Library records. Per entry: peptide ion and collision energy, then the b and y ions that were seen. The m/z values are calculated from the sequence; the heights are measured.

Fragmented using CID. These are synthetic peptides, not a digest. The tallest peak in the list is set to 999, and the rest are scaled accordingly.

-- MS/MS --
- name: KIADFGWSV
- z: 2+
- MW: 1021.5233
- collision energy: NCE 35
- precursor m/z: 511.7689
peak	m/z	intensity	ion
1	205.118	513	y2
2	242.186	37	b2
3	288.163	1	b5 2+
4	313.223	140	b3
5	391.198	79	y3
6	409.713	60	b7 2+
7	428.250	288	b4
8	448.219	114	y4
9	453.229	374	b8 2+
10	575.319	297	b5
11	595.287	235	y5
12	632.340	94	b6
13	710.314	167	y6
14	781.352	79	y7
15	818.420	999	b7
16	894.436	4	y8
17	905.452	419	b8

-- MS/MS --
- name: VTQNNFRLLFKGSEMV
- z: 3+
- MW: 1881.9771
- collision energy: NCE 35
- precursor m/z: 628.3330
peak	m/z	intensity	ion
1	201.123	26	b2
2	249.127	27	y2
3	329.182	15	b3
4	378.169	9	y3
5	399.197	24	y7 2+
6	430.722	35	b7 2+
7	443.225	20	b4
8	455.739	19	y8 2+
9	465.201	24	y4
10	487.264	89	b8 2+
11	512.281	81	y9 2+
12	522.223	43	y5
13	543.806	142	b9 2+
14	557.268	113	b5
15	590.331	155	y10 2+
16	650.318	36	y6
17	663.866	67	y11 2+
18	681.388	66	b11 2+
19	704.336	39	b6
20	709.899	20	b12 2+
21	720.887	52	y12 2+
22	753.415	77	b13 2+
23	777.909	313	y13 2+
24	797.386	192	y7
25	817.936	497	b14 2+
26	841.938	951	y14 2+
27	860.437	48	b7
28	883.456	999	b15 2+
29	892.462	321	y15 2+
30	910.470	36	y8
31	973.521	33	b8
32	1023.554	31	y9
33	1086.605	39	b9
34	1233.674	52	b10

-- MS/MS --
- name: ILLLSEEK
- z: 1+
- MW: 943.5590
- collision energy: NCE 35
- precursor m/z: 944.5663
peak	m/z	intensity	ion
1	276.155	47	y2
2	340.259	277	b3
3	405.198	105	y3
4	453.344	123	b4
5	492.230	799	y4
6	540.376	76	b5
7	605.314	747	y5
8	669.418	344	b6
9	718.398	999	y6
10	798.461	492	b7
11	831.482	159	y7

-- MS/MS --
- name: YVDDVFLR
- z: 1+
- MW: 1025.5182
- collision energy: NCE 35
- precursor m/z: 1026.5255
peak	m/z	intensity	ion
1	288.203	4	y2
2	378.166	11	b3
3	435.271	58	y3
4	493.193	57	b4
5	534.340	999	y4
6	592.261	35	b5
7	649.367	983	y5
8	739.330	32	b6
9	764.394	48	y6
10	852.414	25	b7
11	863.462	16	y7

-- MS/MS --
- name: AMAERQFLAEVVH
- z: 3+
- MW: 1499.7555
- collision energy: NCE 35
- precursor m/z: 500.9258
peak	m/z	intensity	ion
1	156.077	24	y1
2	203.085	48	b2
3	255.145	13	y2
4	274.122	26	b3
5	277.650	42	y5 2+
6	334.192	24	y6 2+
7	344.166	37	b6 2+
8	354.214	59	y3
9	407.727	14	y7 2+
10	474.242	322	b8 2+
11	509.761	13	b9 2+
12	554.293	327	y5
13	574.282	31	b10 2+
14	614.328	56	y10 2+
15	649.846	999	y11 2+
16	667.377	94	y6
17	673.350	107	b12 2+
18	687.324	15	b6
19	715.366	83	y12 2+
20	814.446	12	y7
21	942.504	8	y8
22	947.477	26	b8
23	1147.556	12	b10

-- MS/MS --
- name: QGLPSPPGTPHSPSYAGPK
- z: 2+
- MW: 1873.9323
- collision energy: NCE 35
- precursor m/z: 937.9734
peak	m/z	intensity	ion
1	299.171	32	b3
2	301.187	25	y3
3	372.224	85	y4
4	396.224	14	b4
5	472.235	44	y9 2+
6	483.256	47	b5
7	535.275	42	b11 2+
8	535.287	42	y5
9	571.285	24	y11 2+
10	578.791	25	b12 2+
11	580.309	34	b6
12	622.320	66	y6
13	627.317	35	b13 2+
14	648.323	48	y13 2+
15	670.833	20	b14 2+
16	677.362	215	b7
17	696.849	999	y14 2+
18	719.372	180	y7
19	734.383	68	b8
20	740.365	129	y15 2+
21	752.365	38	b15 2+
22	788.891	370	y16 2+
23	806.404	177	y8
24	816.394	79	b17 2+
25	835.431	88	b9
26	845.433	239	y17 2+
27	932.484	48	b10
28	943.463	31	y9
29	1040.516	475	y10
30	1069.542	60	b11
31	1141.564	41	y11
32	1156.575	47	b12
33	1198.585	31	y12
34	1253.627	5	b13
35	1295.638	117	y13
36	1392.691	240	y14
37	1479.723	21	y15
38	1503.723	27	b15
39	1576.775	84	y16
40	1631.781	23	b17
41	1689.859	4	y17
42	1728.834	16	b18
43	1746.881	2	y18

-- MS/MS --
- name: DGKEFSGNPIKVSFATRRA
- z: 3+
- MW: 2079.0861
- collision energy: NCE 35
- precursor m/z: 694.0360
peak	m/z	intensity	ion
1	246.156	5	y2
2	252.156	2	y4 2+
3	289.134	3	b5 2+
4	301.151	20	b3
5	361.161	4	b7 2+
6	361.209	4	y6 2+
7	402.257	7	y3
8	418.183	5	b8 2+
9	430.193	93	b4
10	454.259	8	y8 2+
11	466.709	12	b9 2+
12	503.305	8	y4
13	518.307	15	y9 2+
14	523.251	5	b10 2+
15	574.342	15	y5
16	574.849	14	y10 2+
17	577.262	66	b5
18	587.299	59	b11 2+
19	623.375	84	y11 2+
20	636.833	512	b12 2+
21	664.294	119	b6
22	680.349	59	b13 2+
23	680.396	59	y12 2+
24	708.907	204	y13 2+
25	721.315	10	b7
26	721.410	10	y6
27	752.423	433	y14 2+
28	753.883	78	b14 2+
29	789.402	16	b15 2+
30	808.442	28	y7
31	825.957	999	y15 2+
32	835.358	23	b8
33	839.925	14	b16 2+
34	890.479	964	y16 2+
35	907.511	10	y8
36	917.976	9	b17 2+
37	932.411	14	b9
38	954.526	15	y17 2+
39	996.026	13	b18 2+
40	1035.606	3	y9
41	1045.495	7	b10
42	1148.690	2	y10
43	1173.590	4	b11
44	1272.658	1	b12
45	1506.759	1	b14

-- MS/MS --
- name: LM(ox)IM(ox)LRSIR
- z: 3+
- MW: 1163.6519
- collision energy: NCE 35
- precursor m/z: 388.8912
peak	m/z	intensity	ion
1	175.119	17	y1
2	188.121	1	y3 2+
3	261.127	68	b2
4	266.172	3	y4 2+
5	288.203	3	y2
6	322.714	17	y5 2+
7	374.211	14	b3
8	375.235	10	y3
9	395.719	1	b6 2+
10	396.231	42	y6 2+
11	452.773	999	y7 2+
12	495.777	1	b8 2+
13	521.246	4	b4
14	526.291	250	y8 2+
15	531.336	6	y4
16	634.330	2	b5
17	644.420	1	y5
18	877.463	1	b7

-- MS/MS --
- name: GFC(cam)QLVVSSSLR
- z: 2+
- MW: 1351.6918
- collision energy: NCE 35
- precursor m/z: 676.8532
peak	m/z	intensity	ion
1	205.097	5	b2
2	288.203	58	y2
3	365.128	81	b3
4	374.222	8	y7 2+
5	375.235	232	y3
6	462.267	507	y4
7	493.186	37	b4
8	549.299	991	y5
9	574.808	506	y10 2+
10	606.270	381	b5
11	648.342	999	y11 2+
12	648.367	999	y6
13	705.339	513	b6
14	747.436	735	y7
15	804.407	838	b7
16	860.520	229	y8
17	891.439	432	b8
18	978.471	148	b9
19	988.579	203	y9
20	1065.503	41	b10
21	1148.609	38	y10
22	1178.587	22	b11

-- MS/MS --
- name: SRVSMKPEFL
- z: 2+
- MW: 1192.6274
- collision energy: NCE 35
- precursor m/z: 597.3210
peak	m/z	intensity	ion
1	244.140	56	b2
2	279.170	115	y2
3	281.144	1	b5 2+
4	317.184	1	y5 2+
5	343.209	28	b3
6	345.192	5	b6 2+
7	393.718	40	b7 2+
8	408.213	6	y3
9	426.220	2	y7 2+
10	430.241	51	b4
11	458.239	186	b8 2+
12	475.754	9	y8 2+
13	505.266	397	y4
14	531.774	494	b9 2+
15	553.805	8	y9 2+
16	561.281	267	b5
17	633.361	58	y5
18	689.376	999	b6
19	764.401	10	y6
20	786.429	15	b7
21	851.433	22	y7
22	915.472	164	b8
23	950.502	41	y8
24	1062.540	5	b9
25	1106.603	1	y9

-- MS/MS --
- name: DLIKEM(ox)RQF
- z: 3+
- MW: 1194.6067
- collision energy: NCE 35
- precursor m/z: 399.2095
peak	m/z	intensity	ion
1	166.086	9	y1
2	225.627	1	y3 2+
3	229.118	98	b2
4	294.145	1	y2
5	299.144	2	y4 2+
6	300.174	1	b5 2+
7	342.202	9	b3
8	363.666	2	y5 2+
9	373.691	8	b6 2+
10	427.713	122	y6 2+
11	450.246	2	y3
12	470.297	1	b4
13	484.255	999	y7 2+
14	515.771	8	b8 2+
15	540.797	4	y8 2+
16	597.281	1	y4
17	599.340	1	b5
18	726.324	2	y5
19	854.419	1	y6